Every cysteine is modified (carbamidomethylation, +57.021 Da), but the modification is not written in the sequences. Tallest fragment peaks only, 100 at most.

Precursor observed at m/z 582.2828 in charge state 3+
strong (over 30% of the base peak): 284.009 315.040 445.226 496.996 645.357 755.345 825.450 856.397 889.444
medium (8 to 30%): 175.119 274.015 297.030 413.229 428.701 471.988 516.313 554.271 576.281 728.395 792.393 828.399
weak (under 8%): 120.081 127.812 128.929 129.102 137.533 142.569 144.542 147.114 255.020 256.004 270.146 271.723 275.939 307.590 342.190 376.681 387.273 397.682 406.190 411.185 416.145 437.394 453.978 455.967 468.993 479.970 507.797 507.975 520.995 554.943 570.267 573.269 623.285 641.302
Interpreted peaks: 175.119 = y1+ +R; 387.273 = y3+ +IV; 516.313 = y4+ +E; 645.357 = y5+ +E; 792.393 = y6+ +M[+15.9949]; 889.444 = y7+ +P; 445.226 = y7++; 342.190 = b3+ +ANR; 554.271 = b5+ +PD; 641.302 = b6+ +S; 755.345 = b7+ +N; 856.397 = b8+ +T; 428.701 = b8++; 728.395 = y6-CH4SO+; 825.450 = y7-CH4SO+; 413.229 = y7-CH4SO++; 828.399 = y14-H2O++; 623.285 = b6-H2O+; 576.281 = parent-H2O+++
Ranking:
1) ANRPDSNTPM[+15.9949]EEIVR	very high, 99%
Precursor mass error: +3.2 ppm | Share of listed intensity explained: 53% | Protein: Voltage-gated potassium channel subunit beta-1 (KCNAB1, Q14722) | Protein positions: 209-223 | Species: Homo sapiens

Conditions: The sample was taken from Homo sapiens. Tandem mass spectra were obtained by HCD.